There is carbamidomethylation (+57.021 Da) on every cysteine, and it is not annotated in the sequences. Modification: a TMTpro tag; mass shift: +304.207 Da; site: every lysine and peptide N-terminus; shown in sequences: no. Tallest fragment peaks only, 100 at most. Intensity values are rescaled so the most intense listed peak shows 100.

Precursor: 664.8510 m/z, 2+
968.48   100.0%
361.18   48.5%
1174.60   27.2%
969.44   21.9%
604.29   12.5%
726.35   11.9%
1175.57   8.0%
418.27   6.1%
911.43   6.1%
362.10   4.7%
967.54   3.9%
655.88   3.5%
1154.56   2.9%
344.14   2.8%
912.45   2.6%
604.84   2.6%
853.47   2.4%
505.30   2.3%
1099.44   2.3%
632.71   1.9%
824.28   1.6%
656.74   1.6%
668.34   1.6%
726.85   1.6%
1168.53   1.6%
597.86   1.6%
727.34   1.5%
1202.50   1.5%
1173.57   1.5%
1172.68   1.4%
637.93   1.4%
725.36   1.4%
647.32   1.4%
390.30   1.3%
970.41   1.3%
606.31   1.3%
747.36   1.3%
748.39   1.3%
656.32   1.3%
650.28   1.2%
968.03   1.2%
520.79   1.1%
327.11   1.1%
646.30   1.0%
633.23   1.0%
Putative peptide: ISYGQDWR
How sure: secure, 99%
Modified residues: only the fixed ones; Chemical formula: C54[13C]7H90N14[15N]2O17; Mass error: +2.2 ppm; Matched intensity: 71%; Cleavages seen: 6 of 7; Residues whose order the peaks leave open: Y3-G4
Assignments:
* 344.14 = y_2-NH3
* 361.18 = y_2
* 362.10 = y_2 isotope
* 418.27 = b_1
* 505.30 = b_2
* 604.29 = y_4
* 655.88 = p-H2O²⁺
* 725.36 = b_4
* 853.47 = b_5
* 911.43 = y_7
* 912.45 = y_7 isotope
* 968.48 = b_6
* 969.44 = b_6 isotope
* 1154.56 = b_7

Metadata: The biological material was derived from Macaca mulatta. Enzyme used for proteolysis: trypsin. Source instrument: Orbitrap Fusion. Fragment masses are of low resolution, good to about 0.5 m/z.